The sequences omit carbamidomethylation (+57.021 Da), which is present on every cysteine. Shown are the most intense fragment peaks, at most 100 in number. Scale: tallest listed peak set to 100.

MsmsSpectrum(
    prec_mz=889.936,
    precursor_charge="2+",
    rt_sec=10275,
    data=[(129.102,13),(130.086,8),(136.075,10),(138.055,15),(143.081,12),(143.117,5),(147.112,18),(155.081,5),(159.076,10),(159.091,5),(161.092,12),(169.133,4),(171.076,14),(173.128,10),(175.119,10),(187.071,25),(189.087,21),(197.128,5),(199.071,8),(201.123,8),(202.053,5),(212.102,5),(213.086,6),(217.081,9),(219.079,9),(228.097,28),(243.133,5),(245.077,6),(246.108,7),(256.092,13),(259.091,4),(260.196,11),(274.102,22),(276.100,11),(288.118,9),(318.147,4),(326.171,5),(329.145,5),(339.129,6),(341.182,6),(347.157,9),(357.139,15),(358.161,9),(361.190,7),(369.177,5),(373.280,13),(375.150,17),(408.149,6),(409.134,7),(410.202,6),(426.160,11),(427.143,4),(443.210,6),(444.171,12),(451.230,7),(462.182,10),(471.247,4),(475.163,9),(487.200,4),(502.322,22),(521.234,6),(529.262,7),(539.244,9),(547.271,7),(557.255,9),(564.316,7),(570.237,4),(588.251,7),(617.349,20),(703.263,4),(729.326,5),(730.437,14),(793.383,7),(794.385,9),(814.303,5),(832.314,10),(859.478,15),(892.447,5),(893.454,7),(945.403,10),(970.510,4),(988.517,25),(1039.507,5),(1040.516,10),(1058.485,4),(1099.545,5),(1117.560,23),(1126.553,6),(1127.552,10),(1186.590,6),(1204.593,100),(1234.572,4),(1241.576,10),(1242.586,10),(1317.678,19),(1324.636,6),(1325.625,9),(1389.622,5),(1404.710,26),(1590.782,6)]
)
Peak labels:
mz,ion
147.112,y1 +K
260.196,y2 +L
373.280,y3 +L
502.322,y4 +E
617.349,y5 +D
730.437,y6 +I
859.478,y7 +E
988.517,y8 +E
1117.560,y9 +E
1204.593,y10 +S
1317.678,y11 +I
1404.710,y12 +S
1590.782,y14 +GE
189.087,b2 +ST
246.108,b3 +G
375.150,b4 +E
462.182,b5 +S
129.102,y1-H2O
130.086,y1-NH3
970.510,y8-H2O
1099.545,y9-H2O
1186.590,y10-H2O
171.076,b2-H2O
228.097,b3-H2O
357.139,b4-H2O
444.171,b5-H2O
557.255,b6-H2O
161.092,a2
347.157,a4
159.076,internal-TG
173.128,internal-SI-CO
187.071,internal-GE
199.071,internal-ES-H2O
201.123,internal-SI
217.081,internal-ES
243.133,internal-EI
245.077,internal-DE
256.092,internal-GES-H2O
259.091,internal-EE
274.102,internal-GES
288.118,internal-TGE
358.161,internal-EID
471.247,internal-IDEL
475.163,internal-SEEE
487.200,internal-EEID
Best hit: STGESISEEEIDELLK
ID confidence: probable, 90%
Formula: C74H123N17O33 | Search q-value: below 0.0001 | Protein: Troponin C, skeletal muscle (tnnc2.2, Q9I8U8) | Location: 122-137 | Protein's organism: Danio rerio | Neutral mass: 1777.857 Da | Order not fixed by the main ion series: S1-T2

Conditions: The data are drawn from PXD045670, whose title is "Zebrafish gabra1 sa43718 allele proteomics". The material is from Danio rerio. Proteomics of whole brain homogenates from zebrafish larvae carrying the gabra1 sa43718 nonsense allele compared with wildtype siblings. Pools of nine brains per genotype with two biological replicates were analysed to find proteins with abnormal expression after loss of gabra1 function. The protein sample was treated with trypsin for digestion. Analysis was carried out on Q Exactive.